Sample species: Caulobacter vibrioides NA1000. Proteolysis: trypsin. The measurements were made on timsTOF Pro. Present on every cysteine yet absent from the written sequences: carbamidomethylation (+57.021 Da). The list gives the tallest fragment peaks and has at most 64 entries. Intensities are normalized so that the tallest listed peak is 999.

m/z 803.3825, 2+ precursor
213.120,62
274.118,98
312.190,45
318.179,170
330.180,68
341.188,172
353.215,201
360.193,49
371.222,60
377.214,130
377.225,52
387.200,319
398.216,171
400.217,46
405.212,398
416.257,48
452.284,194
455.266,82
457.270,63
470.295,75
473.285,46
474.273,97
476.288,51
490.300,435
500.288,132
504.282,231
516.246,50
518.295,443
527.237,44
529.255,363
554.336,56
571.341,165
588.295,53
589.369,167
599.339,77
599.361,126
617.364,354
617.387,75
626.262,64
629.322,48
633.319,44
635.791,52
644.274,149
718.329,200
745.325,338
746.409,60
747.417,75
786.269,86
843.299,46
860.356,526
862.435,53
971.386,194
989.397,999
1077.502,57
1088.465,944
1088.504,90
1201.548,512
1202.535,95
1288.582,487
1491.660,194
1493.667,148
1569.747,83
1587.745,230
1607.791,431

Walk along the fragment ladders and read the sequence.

The precursor appears at m/z 803.3825 with charge 2+; its neutral mass is 1604.750 Da.

y series from the C-terminal end, starting value H2O + H+ (19.018):
y? 341.188: +322.170 = an unresolved gap
y? 398.216: +57.028 = G
y? 529.255: +131.039 = M
y? 644.274: +115.019 = D
y? 745.325: +101.051 = T
y? 860.356: +115.031 = D
y? 989.397: +129.041 = E
y? 1088.465: +99.068 = V
y? 1201.548: +113.083 = L/I
y? 1288.582: +87.034 = S
Spacing between the final y ion and MH+: 317.18 = an unresolved gap

b ions: N-terminus first, starting mass one proton (1.007):
b? 318.179: +317.172 = an unresolved gap
b? 405.212: +87.033 = S
b? 518.295: +113.083 = L/I
b? 617.364: +99.069 = V
b? 746.409: +129.045 = E
b? 1077.502: +331.093 = an unresolved gap

Reading, N- to C-terminus: <317.172>SLVEDTDMG<322.170> (unresolved stretches are given as masses). Each L may be isoleucine.

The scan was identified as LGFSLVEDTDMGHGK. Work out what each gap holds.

The gap of 317.172 is LGF, calculated 317.174.
The gap of 322.170 is HGK, calculated 322.175.
Calculated mass 1604.750 Da; observed 1604.750 Da.

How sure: confident
Peak identities: 989.397 (y_9); 1088.465 (y_10); 860.356 (y_8); 1201.548 (y_11); 1288.582 (y_12); 518.295 (b_5); 490.300 (a_5); 405.212 (b_4); 529.255 (y_5); 617.364 (b_6); 745.325 (y_7); 387.200 (b_4-H2O); 718.329 (y_13++); 971.386 (y_9-H2O); 341.188 (y_3); 398.216 (y_4); 318.179 (b_3); 589.369 (a_6); 644.274 (y_6); 500.288 (b_5-H2O); 377.214 (a_4); 599.361 (b_6-H2O); 626.262 (y_6-H2O); 746.409 (b_7); 1077.502 (b_10); 635.791 (y_12-H2O++)